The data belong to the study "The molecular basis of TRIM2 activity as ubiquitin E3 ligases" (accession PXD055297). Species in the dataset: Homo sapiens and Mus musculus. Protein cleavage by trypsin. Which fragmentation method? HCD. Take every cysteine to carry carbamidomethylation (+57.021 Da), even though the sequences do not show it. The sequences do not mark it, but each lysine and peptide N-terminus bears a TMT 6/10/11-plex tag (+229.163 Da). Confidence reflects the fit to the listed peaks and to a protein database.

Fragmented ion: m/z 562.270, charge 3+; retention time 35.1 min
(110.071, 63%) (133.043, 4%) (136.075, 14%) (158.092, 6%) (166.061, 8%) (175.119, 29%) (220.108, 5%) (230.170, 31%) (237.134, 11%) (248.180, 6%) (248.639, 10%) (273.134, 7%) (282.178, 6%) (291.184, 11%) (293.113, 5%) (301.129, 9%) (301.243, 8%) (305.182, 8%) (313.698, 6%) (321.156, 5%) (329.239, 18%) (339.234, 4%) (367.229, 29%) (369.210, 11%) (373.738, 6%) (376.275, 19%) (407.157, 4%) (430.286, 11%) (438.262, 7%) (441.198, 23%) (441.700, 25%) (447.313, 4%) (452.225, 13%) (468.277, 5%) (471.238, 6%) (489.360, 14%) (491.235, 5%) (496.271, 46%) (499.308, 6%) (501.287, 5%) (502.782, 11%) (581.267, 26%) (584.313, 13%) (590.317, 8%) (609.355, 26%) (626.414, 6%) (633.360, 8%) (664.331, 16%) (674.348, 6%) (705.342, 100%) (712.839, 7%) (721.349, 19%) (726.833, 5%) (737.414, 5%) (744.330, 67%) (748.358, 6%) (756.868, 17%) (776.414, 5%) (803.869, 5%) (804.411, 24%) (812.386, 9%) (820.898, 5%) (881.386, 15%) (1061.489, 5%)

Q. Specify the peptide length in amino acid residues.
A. The peptide is 11 residues long.

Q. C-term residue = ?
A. R (arginine).

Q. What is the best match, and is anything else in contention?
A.
  VTCDVHYENYR (0.99)

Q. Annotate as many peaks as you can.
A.
imm H: 110.07
imm C(cam): 133.04
imm Y: 136.08
y1-NH3+: 158.09
y1+: 175.12
cleaved tag: 230.17
int VH: 237.13
int HY-CO: 273.13
int YE: 293.11
int HY: 301.13
a1+: 301.24
y2-NH3+: 321.16
b1+: 329.24
int YEN: 407.16
b2+: 430.29
y6++: 441.20
y6++ isotope: 441.70
y3+: 452.23
b6++: 471.24
y4+: 581.27
b3+: 590.32
b4+: 705.34
y5+: 744.33
a5+: 776.41
b5+: 804.41
y6+: 881.39

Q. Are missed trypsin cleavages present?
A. None were missed.

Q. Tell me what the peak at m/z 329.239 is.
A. That peak, m/z 329.239, is b1+: the first residue (V), charge 1+.

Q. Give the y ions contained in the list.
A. y1, y3, y4, y5 and y6.